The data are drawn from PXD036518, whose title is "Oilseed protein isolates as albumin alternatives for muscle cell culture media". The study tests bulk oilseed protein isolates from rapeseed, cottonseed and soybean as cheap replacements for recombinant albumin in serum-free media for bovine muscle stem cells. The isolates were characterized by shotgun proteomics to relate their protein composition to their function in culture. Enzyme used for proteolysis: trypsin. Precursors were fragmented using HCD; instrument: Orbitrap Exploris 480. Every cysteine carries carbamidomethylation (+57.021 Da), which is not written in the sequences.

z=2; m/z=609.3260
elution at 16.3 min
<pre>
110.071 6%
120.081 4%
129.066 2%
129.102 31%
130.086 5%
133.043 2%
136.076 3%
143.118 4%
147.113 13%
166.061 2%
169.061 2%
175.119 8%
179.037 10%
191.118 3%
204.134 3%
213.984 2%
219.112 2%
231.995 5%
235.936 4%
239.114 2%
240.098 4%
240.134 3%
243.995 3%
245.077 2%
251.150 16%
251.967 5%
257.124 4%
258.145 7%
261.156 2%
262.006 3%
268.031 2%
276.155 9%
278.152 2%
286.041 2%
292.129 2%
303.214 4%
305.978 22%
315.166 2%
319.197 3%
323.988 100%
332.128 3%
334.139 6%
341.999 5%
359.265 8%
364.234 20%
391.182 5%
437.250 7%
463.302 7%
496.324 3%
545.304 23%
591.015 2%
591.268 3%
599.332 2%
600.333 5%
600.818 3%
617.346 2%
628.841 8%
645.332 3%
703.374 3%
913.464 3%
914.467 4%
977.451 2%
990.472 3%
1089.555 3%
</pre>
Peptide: KGETVVQGGTGGK
Est. probability: 90%
Mods: none | Monoisotopic mass: 1216.6412 Da | Intensity explained: 15% | Backbone bonds with an ion: 6 of 12 | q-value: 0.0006 | Neutral mass: 1216.637 Da
Assigned peaks:
129.102  y(1)-H2O
147.113  y(1)
130.086  y(1)-NH3
204.134  y(2)
1089.555  y(12)
600.818  precursor-NH3^2
703.374  y(8)
315.166  b(3)
261.156  y(3)